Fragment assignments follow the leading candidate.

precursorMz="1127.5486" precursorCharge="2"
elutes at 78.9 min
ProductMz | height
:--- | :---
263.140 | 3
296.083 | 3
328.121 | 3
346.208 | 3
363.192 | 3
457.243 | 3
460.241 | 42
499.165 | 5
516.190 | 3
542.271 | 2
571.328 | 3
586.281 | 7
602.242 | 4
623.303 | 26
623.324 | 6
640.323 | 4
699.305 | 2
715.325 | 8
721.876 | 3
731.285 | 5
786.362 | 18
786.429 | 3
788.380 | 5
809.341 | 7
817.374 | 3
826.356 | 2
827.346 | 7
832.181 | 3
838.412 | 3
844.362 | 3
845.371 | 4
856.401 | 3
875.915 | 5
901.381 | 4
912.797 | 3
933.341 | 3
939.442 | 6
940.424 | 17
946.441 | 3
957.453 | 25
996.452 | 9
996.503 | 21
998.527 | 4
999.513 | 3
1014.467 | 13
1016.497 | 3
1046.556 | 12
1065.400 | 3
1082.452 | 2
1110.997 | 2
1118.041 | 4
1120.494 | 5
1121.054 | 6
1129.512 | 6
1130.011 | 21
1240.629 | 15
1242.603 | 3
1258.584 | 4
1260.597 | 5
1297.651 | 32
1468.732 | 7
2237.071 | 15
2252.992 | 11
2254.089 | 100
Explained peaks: 363.192: y3, 457.243: b4, 460.241: y4, 516.190: internal QEEE, 586.281: b5, 623.303: y5, 640.323: y11-H2O²⁺, 715.325: b6, 786.362: y6, 826.356: b7-H2O, 827.346: b7-NH3, 844.362: b7, 939.442: b8-H2O, 940.424: b8-NH3, 957.453: b8, 996.452: b9-H2O, 996.503: y8, 1014.467: b9, 1240.629: y10, 1258.584: b11, 1297.651: y11, 1468.732: b13, 2254.089: prec
Assignment: LTNQEEELGPFPIYYPSEK
Reliability: 99%
Other candidates: none
Modified residues: none; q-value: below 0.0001; Protein match: Activated leukocyte cell adhesion molecule a (alcama, A0A8C9ZL57); Location: 236-254; Precursor neutral mass: 2253.083 Da; Order not shown by the fragments: L1-Q4, P10-F11, P12-I13, S17-K19

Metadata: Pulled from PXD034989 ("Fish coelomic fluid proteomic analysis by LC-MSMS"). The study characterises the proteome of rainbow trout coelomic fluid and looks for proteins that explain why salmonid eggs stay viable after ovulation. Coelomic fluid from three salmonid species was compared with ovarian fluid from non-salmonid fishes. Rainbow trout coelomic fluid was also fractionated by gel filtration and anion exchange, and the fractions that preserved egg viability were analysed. The protease here was trypsin. Run on timsTOF Pro.